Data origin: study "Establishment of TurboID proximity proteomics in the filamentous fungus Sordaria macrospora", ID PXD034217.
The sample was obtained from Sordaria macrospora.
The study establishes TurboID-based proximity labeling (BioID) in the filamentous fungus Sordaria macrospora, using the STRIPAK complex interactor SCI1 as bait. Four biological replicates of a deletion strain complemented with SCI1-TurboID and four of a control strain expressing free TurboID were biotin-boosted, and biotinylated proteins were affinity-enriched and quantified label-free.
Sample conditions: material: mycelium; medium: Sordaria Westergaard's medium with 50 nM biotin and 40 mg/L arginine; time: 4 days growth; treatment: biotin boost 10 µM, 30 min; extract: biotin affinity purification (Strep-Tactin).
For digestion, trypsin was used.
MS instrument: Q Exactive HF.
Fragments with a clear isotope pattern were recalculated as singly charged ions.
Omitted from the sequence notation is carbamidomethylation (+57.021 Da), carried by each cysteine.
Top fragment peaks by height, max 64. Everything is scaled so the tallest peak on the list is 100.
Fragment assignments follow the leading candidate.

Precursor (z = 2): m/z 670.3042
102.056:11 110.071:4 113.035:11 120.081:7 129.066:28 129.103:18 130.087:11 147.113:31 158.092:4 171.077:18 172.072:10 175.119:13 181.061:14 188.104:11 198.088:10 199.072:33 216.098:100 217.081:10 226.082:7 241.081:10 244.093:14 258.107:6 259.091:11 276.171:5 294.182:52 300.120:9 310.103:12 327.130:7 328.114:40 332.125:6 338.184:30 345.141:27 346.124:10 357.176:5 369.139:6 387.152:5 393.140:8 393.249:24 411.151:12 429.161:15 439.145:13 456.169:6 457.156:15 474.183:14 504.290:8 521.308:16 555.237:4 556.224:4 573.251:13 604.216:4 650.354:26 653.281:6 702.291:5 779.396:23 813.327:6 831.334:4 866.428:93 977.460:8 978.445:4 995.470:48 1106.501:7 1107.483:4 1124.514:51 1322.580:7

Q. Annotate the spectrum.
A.
216.098  b2
866.428  y7
294.182  y2
1124.514  y9
995.470  y8
328.114  b3-17
199.072  b2-17
147.113  y1
345.141  b3
650.354  y5
393.249  y3
779.396  y6
129.103  y1-18
521.308  y4
457.156  b4-17
474.183  b4
244.093  int. NE
130.087  y1-17
102.056  immonium E
188.104  a2
259.091  int. EE
198.088  b2-18
346.124  int. EES
217.081  int. ES
241.081  int. EE-18
977.460  y8-18
120.081  immonium F
327.130  b3-18
226.082  int. NE-18
1106.501  y9-18
258.107  int. EQ
369.139  int. EEQ-18
456.169  b4-18
387.152  int. EEQ
276.171  y2-18
357.176  int. EQV
1107.483  y9-17
978.445  y8-17

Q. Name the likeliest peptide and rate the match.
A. TNEESEEQVFK
Confidence in the match: almost certain, 99%

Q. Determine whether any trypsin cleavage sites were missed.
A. Zero missed sites.

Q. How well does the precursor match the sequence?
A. The error is -0.1 ppm, given a calculated m/z of 670.3042.